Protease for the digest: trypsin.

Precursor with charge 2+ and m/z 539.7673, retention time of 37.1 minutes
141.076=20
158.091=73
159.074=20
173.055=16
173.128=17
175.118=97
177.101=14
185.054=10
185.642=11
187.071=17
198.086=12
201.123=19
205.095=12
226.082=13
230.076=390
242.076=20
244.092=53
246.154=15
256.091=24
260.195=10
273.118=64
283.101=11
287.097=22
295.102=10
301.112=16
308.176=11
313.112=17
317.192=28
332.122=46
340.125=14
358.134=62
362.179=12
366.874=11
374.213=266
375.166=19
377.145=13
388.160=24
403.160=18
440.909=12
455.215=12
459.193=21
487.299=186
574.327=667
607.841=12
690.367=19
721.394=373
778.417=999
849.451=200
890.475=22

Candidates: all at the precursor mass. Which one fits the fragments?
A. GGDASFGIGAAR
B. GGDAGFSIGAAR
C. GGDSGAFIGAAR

GGDAGFSIGAAR, choice B. b and y ions matched in the spectrum: 9 for A, 12 for B and 7 for C.

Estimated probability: 99%
Assignments:
y1-NH3: 158.091
internal DA-CO: 159.074
internal GD: 173.055
internal SI-CO: 173.128
y1: 175.118
internal GF-CO: 177.101
internal DA: 187.071
internal SI: 201.123
internal GF: 205.095
b3: 230.076
internal GDA: 244.092
y2: 246.154
a4: 273.118
b4-H2O: 283.101
b4: 301.112
y3: 317.192
b5-H2O: 340.125
b5: 358.134
y4: 374.213
y5: 487.299
y6: 574.327
y7: 721.394
y8: 778.417
y9: 849.451